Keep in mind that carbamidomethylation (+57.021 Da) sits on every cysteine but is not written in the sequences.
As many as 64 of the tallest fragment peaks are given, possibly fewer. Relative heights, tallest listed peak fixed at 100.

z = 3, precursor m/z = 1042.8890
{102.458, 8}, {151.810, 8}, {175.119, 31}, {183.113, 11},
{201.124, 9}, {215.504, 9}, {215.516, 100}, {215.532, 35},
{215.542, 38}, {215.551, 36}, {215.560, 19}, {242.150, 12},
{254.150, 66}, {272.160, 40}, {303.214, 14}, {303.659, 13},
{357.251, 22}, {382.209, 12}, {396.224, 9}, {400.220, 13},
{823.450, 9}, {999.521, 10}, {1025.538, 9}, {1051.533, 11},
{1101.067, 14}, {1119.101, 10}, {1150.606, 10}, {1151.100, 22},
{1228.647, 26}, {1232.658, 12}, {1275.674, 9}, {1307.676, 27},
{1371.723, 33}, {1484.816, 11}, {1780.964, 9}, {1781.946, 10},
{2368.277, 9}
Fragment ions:
254.150: b3-18
272.160: b3
1371.723: y11
175.119: y1
1307.676: y24^2+
1228.647: y22^2+
1151.100: y20^2+ isotope
303.214: y2
1101.067: y19^2+
400.220: SALQ internal
242.150: LQ internal
183.113: b2-18
1051.533: y18^2+
1484.816: y12
1150.606: y20^2+
999.521: y7
1780.964: y15
201.124: b2
1275.674: y24-64^2+
Peptide matches:
* ISALQSAGVVVSM[+15.9949]SPAQLGTTIYKEFEKR (strong)
Calculated mass: 3125.6431 Da
Matched intensity: 51%
Species: Homo sapiens
Observed mass: 3125.645 Da
Order taken from the database: I1-S2, L4-Q5, S6-A7, G8-V9, S12-S14, P15-Q17, G19-I22, Y23-E27

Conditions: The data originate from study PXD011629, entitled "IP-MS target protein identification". Sample details: material: SDS-PAGE gel band of immunoprecipitate; treatment: immunoprecipitation with monoclonal antibody; extract: antibody pull-down, in-gel digest. Peptides were produced with trypsin as the protease. Fragmentation technique: HCD.